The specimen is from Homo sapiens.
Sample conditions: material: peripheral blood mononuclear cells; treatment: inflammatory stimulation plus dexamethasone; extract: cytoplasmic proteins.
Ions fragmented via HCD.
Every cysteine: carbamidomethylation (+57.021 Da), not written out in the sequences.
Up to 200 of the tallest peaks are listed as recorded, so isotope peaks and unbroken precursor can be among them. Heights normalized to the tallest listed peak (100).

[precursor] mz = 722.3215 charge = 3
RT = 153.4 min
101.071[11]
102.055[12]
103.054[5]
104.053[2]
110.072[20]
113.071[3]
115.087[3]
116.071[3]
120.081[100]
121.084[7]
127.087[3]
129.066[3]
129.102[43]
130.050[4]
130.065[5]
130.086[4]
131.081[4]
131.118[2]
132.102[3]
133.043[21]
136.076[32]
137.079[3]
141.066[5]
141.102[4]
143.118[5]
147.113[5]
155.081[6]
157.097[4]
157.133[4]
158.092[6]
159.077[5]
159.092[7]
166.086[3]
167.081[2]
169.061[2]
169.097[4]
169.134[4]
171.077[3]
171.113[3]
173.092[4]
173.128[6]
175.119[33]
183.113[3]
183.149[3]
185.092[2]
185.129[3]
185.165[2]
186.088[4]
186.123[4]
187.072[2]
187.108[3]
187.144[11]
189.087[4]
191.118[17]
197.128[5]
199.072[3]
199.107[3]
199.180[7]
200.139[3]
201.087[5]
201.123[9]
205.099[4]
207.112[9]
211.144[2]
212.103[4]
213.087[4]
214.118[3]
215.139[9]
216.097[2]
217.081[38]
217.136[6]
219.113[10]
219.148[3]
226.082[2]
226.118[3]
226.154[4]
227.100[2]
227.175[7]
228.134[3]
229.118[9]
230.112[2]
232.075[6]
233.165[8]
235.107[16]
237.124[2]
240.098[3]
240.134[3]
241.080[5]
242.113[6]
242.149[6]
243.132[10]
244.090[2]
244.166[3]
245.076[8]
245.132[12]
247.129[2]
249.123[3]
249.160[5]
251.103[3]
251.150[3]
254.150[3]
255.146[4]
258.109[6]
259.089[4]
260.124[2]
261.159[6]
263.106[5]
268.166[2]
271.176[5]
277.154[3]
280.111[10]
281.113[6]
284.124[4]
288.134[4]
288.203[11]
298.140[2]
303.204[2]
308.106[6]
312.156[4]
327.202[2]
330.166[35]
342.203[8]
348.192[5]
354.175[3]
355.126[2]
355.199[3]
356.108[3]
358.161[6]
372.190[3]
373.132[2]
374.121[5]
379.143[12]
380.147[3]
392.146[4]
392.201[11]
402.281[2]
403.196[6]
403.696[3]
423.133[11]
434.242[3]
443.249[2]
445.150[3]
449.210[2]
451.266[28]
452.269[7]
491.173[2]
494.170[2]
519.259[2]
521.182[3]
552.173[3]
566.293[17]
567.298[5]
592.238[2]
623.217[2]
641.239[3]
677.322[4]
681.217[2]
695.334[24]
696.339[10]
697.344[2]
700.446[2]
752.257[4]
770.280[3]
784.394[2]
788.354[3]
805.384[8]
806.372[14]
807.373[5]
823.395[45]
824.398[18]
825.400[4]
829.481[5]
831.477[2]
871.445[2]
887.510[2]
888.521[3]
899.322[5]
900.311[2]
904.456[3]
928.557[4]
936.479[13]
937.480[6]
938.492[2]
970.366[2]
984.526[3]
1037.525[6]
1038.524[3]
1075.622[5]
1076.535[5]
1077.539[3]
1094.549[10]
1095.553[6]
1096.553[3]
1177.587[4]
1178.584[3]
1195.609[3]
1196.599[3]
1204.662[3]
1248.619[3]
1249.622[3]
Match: FACFDEEATGTIQEDYLR
Probability correct: 0.99
Matched intensity: 58%
Bond coverage: 15 of 17
Precursor neutral mass: 2163.943 Da
Residues the ladder does not order: F1-A2, F4-D5
Peak annotations:
101.071,imm Q
102.055,imm E
120.081,imm F
121.084,imm F isotope
131.081,internal TG-CO
133.043,imm C(cam)
136.076,imm Y
137.079,imm Y isotope
141.066,internal TG-H2O
155.081,internal AT-H2O
158.092,y1-NH3
159.077,internal TG
173.092,internal AT
175.119,y1
187.144,internal TI-CO
191.118,a2
197.128,internal TI-H2O
201.087,internal EA
212.103,internal ATG-H2O
215.139,internal TI
217.081,internal DE-CO
219.113,b2
230.112,internal ATG
232.075,internal AC
240.098,internal QE-H2O
242.113,internal TGT-H2O
242.149,internal IQ
245.076,internal DE
249.160,internal YL-CO
258.109,internal QE
260.124,internal TGT
271.176,y2-NH3
277.154,internal YL
280.111,internal CF-CO
288.203,y2
308.106,internal CF
356.108,internal DEE-H2O
374.121,internal DEE
379.143,b3
380.147,b3 isotope
392.146,internal FDE
403.196,y6-H2O++
403.696,y6-H2O++ isotope
423.133,internal CFD
434.242,y3-NH3
451.266,y3
452.269,y3 isotope
494.170,internal ACFD
552.173,internal CFDE
566.293,y4
567.298,y4 isotope
641.239,b5
677.322,y5-H2O
695.334,y5
696.339,y5 isotope
697.344,y5 2nd isotope
770.280,b6
805.384,y6-H2O
806.372,y6-NH3
807.373,y6-NH3 isotope
823.395,y6
824.398,y6 isotope
825.400,y6 2nd isotope
899.322,b7
936.479,y7
937.480,y7 isotope
938.492,y7 2nd isotope
970.366,b8
1037.525,y8
1038.524,y8 isotope
1076.535,y9-H2O
1077.539,y9-H2O isotope
1094.549,y9
1095.553,y9 isotope
1096.553,y9 2nd isotope
1177.587,y10-H2O
1178.584,y10-H2O isotope
1248.619,y11-H2O
1249.622,y11-H2O isotope